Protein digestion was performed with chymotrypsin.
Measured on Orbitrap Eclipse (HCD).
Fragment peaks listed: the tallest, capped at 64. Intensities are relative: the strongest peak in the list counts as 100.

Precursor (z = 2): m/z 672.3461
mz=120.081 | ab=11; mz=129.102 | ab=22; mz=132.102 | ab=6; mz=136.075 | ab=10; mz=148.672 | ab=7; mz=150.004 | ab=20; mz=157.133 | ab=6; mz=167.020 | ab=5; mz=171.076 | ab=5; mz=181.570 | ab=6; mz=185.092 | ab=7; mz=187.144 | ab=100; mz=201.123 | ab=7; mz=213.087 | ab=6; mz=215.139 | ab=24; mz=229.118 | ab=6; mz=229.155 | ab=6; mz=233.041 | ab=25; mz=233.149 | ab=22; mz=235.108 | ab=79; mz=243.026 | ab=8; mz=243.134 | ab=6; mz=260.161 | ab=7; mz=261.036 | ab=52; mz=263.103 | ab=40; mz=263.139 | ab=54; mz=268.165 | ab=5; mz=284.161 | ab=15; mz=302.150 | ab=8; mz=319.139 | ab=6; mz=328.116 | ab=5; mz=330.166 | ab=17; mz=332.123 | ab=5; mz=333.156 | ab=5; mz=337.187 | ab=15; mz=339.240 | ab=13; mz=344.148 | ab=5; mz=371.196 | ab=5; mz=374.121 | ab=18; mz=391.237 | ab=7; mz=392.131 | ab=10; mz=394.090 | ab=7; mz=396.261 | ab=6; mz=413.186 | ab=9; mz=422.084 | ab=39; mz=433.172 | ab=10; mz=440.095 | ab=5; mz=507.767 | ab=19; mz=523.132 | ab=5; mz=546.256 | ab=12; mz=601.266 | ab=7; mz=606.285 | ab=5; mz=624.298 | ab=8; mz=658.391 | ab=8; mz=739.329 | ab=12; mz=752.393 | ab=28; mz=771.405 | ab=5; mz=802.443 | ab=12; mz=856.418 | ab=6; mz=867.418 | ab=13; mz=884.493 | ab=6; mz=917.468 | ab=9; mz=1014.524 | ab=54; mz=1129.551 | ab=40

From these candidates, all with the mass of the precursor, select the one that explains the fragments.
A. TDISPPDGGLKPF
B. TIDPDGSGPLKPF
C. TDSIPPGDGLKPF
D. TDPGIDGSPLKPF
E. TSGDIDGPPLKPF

B. Matches among the b and y ions: 5 for A, 10 for B, 2 for C, 2 for D and 2 for E.

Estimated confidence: near certain
Peak labels:
  263.139 y(2) +PF
  391.237 y(3) +K
  658.391 y(6) +GPL
  802.443 y(8) +GS
  917.468 y(9) +D
  1014.524 y(10) +P
  507.767 y(10)++
  1129.551 y(11) +D
  215.139 b(2) +TI
  330.166 b(3) +D
  187.144 a(2)
  268.165 GPL internal
  328.116 DPD internal
  339.240 PLK internal
  396.261 GPLK internal
  120.081 imm F